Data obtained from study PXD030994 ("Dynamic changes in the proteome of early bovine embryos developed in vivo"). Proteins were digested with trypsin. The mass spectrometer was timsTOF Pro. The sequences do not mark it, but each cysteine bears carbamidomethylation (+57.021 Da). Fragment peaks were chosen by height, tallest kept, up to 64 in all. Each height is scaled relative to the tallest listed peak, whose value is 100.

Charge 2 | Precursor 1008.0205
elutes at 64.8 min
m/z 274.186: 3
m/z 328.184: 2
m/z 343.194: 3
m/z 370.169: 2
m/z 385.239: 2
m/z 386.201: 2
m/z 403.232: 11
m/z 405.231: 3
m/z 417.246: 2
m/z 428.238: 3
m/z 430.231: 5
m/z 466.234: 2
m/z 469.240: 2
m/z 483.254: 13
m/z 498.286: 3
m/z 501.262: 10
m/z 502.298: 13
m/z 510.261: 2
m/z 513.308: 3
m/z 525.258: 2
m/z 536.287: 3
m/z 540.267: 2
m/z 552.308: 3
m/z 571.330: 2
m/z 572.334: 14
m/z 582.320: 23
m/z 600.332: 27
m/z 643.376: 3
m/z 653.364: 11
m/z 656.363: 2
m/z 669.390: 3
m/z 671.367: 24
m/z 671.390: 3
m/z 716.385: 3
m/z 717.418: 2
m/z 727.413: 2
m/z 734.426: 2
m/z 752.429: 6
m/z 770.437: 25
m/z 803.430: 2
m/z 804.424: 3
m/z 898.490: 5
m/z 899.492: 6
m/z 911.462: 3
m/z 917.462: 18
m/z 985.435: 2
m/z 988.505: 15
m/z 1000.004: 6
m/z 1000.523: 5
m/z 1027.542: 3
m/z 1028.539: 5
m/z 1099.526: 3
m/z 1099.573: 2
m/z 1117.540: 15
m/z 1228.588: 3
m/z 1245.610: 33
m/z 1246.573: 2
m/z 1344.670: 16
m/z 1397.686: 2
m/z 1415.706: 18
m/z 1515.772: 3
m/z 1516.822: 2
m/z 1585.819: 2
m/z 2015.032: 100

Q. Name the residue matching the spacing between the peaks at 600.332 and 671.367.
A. Observed 71.035, residue mass 71.037, matched to alanine (A).

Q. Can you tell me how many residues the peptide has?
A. 20 residues.

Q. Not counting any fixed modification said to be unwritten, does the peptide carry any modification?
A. No, there is none to report.

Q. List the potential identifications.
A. GTGLTAVAVQEANSDVVEVR (99%)

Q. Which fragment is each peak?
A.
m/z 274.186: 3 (y2)
m/z 328.184: 2 (int(VVE))
m/z 343.194: 3 (int(GLTA))
m/z 370.169: 2 (n/a)
m/z 385.239: 2 (n/a)
m/z 386.201: 2 (y3-NH3)
m/z 403.232: 11 (y3)
m/z 405.231: 3 (n/a)
m/z 417.246: 2 (n/a)
m/z 428.238: 3 (n/a)
m/z 430.231: 5 (b5)
m/z 466.234: 2 (n/a)
m/z 469.240: 2 (n/a)
m/z 483.254: 13 (b6-H2O)
m/z 498.286: 3 (n/a)
m/z 501.262: 10 (b6)
m/z 502.298: 13 (y4)
m/z 510.261: 2 (n/a)
m/z 513.308: 3 (n/a)
m/z 525.258: 2 (n/a)
m/z 536.287: 3 (n/a)
m/z 540.267: 2 (n/a)
m/z 552.308: 3 (n/a)
m/z 571.330: 2 (n/a)
m/z 572.334: 14 (a7)
m/z 582.320: 23 (b7-H2O)
m/z 600.332: 27 (b7)
m/z 643.376: 3 (a8)
m/z 653.364: 11 (b8-H2O)
m/z 656.363: 2 (n/a)
m/z 669.390: 3 (n/a)
m/z 671.367: 24 (b8)
m/z 671.390: 3 (n/a)
m/z 716.385: 3 (y6)
m/z 717.418: 2 (n/a)
m/z 727.413: 2 (n/a)
m/z 734.426: 2 (n/a)
m/z 752.429: 6 (b9-H2O)
m/z 770.437: 25 (b9)
m/z 803.430: 2 (y7)
m/z 804.424: 3 (n/a)
m/z 898.490: 5 (b10)
m/z 899.492: 6 (n/a)
m/z 911.462: 3 (n/a)
m/z 917.462: 18 (y8)
m/z 985.435: 2 (n/a)
m/z 988.505: 15 (y9)
m/z 1000.004: 6 (n/a)
m/z 1000.523: 5 (n/a)
m/z 1027.542: 3 (b11)
m/z 1028.539: 5 (n/a)
m/z 1099.526: 3 (y10-H2O)
m/z 1099.573: 2 (n/a)
m/z 1117.540: 15 (y10)
m/z 1228.588: 3 (y11-NH3)
m/z 1245.610: 33 (y11)
m/z 1246.573: 2 (n/a)
m/z 1344.670: 16 (y12)
m/z 1397.686: 2 (y13-H2O)
m/z 1415.706: 18 (y13)
m/z 1515.772: 3 (n/a)
m/z 1516.822: 2 (n/a)
m/z 1585.819: 2 (y15)
m/z 2015.032: 100 (parent)

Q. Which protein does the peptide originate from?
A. Sushi domain containing 2 (SUSD2, F1MSE7), residues 525 to 544.

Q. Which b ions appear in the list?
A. b5, b6, b7, b8, b9, b10 and b11.

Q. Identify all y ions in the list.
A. y2, y3, y4, y6, y7, y8, y9, y10, y11, y12, y13 and y15.

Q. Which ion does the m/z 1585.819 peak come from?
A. m/z 1585.819 is y15: the last 15 residues (AVAVQEANSDVVEVR), charge 1+.